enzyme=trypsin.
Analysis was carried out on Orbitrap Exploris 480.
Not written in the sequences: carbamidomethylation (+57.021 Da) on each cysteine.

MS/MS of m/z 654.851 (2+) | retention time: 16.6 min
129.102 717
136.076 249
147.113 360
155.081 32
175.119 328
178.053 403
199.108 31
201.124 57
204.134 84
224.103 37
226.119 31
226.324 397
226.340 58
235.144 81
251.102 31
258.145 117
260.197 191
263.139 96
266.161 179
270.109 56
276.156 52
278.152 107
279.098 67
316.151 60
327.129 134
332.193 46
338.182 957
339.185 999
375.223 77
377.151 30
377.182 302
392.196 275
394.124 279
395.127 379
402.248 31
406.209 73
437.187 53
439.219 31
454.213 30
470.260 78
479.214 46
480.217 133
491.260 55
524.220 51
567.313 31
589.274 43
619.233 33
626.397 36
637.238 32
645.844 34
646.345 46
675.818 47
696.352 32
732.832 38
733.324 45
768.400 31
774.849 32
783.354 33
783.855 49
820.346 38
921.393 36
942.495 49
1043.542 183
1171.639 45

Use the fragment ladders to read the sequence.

For the precursor at m/z 654.851 in charge state 2+, the neutral mass is 1307.687 Da.

With water plus a proton (19.018) as the starting point, the y ladder from the C-terminus reads:
y1 147.113: +128.095 = K
y2 276.156: +129.043 = E
y3 439.219: +163.063 = Y
y4 567.313: +128.094 = K
y5 696.352: +129.039 = E
y7 942.495: +246.143 = a gap that may be F + V (this step gives no order)
y8 1043.542: +101.047 = T
y9 1171.639: +128.097 = K
Gap from the last y ion to MH+: 137.06 = H

So far the sequence reads HKT(246.143 Da)EKYEK, with masses in place of the unread parts.

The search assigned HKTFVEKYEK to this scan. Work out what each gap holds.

FV weighs 246.137, for the gap of 246.143.
Whole peptide: calculated 1307.687 Da, measured 1307.687.

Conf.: secure
Peak identities: 147.113 y1, 276.156 y2, 439.219 y3, 567.313 y4, 696.352 y5, 942.495 y7, 1043.542 y8, 1171.639 y9, 266.161 b2, 129.102 y1-H2O, 258.145 y2-H2O, 645.844 p-H2O²⁺, 136.076 Imm-Y, 646.345 p-H2O²⁺ isotope